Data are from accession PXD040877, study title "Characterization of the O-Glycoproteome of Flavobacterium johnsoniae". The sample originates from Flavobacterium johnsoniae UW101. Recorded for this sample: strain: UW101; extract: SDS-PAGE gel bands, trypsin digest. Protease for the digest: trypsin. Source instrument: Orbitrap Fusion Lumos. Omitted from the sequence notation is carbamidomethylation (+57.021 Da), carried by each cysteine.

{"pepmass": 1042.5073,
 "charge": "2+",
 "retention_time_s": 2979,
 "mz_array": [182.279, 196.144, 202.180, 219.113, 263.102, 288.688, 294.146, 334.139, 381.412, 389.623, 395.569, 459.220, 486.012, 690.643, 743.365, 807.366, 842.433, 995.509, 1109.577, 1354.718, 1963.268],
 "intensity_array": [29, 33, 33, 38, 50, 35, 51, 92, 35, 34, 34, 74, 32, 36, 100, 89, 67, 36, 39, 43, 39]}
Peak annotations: 219.113 [b2], 294.146 [y2], 334.139 [b3], 459.220 [y4-CH4SO], 743.365 [y7-CH4SO], 807.366 [y7], 842.433 [y8-CH4SO]
Best hit: AFDFGQLNATLVGNINDM(ox)K, tentative, 60%; or other, tentative, 40%